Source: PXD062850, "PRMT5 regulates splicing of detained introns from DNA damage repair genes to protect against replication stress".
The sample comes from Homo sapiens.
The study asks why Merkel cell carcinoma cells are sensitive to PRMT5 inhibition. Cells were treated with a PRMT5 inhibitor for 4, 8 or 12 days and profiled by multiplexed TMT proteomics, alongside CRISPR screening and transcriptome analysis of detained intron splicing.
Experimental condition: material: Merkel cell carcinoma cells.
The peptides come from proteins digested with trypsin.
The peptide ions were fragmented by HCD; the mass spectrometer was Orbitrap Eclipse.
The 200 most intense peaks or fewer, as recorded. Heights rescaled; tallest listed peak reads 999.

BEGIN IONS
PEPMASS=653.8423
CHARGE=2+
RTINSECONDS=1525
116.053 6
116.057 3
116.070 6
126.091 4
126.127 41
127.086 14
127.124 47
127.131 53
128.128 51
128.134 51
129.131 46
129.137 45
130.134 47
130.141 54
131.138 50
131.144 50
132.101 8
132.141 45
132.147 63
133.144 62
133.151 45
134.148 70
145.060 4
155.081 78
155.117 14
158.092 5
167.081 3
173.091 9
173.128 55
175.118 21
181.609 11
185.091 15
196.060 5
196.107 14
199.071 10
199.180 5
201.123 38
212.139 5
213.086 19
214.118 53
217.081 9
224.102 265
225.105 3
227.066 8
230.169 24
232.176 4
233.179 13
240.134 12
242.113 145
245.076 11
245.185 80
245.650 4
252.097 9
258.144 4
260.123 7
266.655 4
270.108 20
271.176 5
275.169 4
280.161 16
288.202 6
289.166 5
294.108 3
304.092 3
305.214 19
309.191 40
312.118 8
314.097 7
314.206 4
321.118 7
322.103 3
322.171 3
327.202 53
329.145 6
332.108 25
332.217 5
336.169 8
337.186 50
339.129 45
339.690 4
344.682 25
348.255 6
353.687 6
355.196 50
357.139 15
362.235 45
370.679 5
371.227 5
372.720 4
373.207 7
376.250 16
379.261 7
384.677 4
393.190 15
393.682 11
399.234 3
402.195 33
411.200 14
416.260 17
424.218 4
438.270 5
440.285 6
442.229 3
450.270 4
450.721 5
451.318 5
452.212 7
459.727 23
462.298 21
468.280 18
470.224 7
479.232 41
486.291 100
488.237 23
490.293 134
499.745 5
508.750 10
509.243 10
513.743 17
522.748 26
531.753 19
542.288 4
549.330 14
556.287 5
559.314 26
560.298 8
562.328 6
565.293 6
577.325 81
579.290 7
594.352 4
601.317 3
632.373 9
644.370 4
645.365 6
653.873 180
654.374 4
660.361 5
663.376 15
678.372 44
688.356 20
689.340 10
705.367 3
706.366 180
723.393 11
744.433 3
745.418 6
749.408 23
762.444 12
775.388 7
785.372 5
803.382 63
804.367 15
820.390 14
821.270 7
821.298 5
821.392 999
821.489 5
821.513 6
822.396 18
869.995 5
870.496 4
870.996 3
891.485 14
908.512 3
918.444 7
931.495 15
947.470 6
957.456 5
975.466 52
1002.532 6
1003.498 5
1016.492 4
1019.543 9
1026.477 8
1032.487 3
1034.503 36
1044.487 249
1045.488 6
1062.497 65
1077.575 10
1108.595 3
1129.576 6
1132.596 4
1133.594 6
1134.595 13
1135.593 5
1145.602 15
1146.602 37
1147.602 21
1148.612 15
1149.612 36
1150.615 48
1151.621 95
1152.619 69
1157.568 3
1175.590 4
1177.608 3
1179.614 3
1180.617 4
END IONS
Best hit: (+304.21)-GQSEDPGSLL, very strong
Calculated monoisotopic mass: 1305.6737 Da
Share of listed intensity explained: 70%
Organism: Homo sapiens
Peptide ends: one end was not made by the enzyme
Explained peaks:
- 821.39: b5
- 224.10: internal-PGS-H2O
- 1044.49: b8-H2O
- 706.37: b4
- 242.11: internal-PGS
- 490.29: b2
- 486.29: y5
- 577.33: b3
- 245.19: y2
- 155.08: internal-PG
- 134.15: reporter ion
- 1062.50: b8
- 132.15: reporter ion
- 803.38: b5-H2O
- 133.14: reporter ion
- 173.13: internal-SL-CO
- 130.14: reporter ion
- 127.13: reporter ion
- 975.47: b7
- 128.13: reporter ion
- 128.13: reporter ion
- 355.20: internal-PGSL
- 131.14: reporter ion
- 131.14: reporter ion
- 127.12: reporter ion
- 130.13: reporter ion
- 129.13: reporter ion
- 362.24: b1
- 129.14: reporter ion
- 133.15: reporter ion
- 132.14: reporter ion
- 678.37: a4
- 126.13: reporter ion
- 201.12: internal-SL
- 1034.50: a8
- 559.31: b3-H2O
- 332.11: internal-SED
- 462.30: a2
- 270.11: internal-DPG
- 688.36: b4-H2O
- 305.21: tag ion
- 213.09: internal-DP
- 822.40: b5 M+1
- 468.28: y5-H2O
- 357.14: internal-DPGS
- 804.37: b5-NH3
- 185.09: internal-DP-CO
- 549.33: a3
- 127.09: internal-PG-CO
- 240.13: internal-GSL-H2O
- 245.08: internal-ED
- 689.34: b4-NH3
- 199.07: internal-SE-H2O
- 217.08: internal-SE
- 560.30: b3-NH3
- 227.07: internal-ED-H2O
- 314.10: internal-SED-H2O
- 918.44: b6
- 1045.49: b8-H2O M+1
- 947.47: a7
- 957.46: b7-H2O
- 371.23: y4-H2O
- 332.22: y3
- 258.14: internal-GSL
- 1175.59: b9
- 145.06: internal-GS
- 314.21: y3-H2O
- 1157.57: b9-H2O
- 601.32: y6
- 225.11: internal-PGS-H2O M+1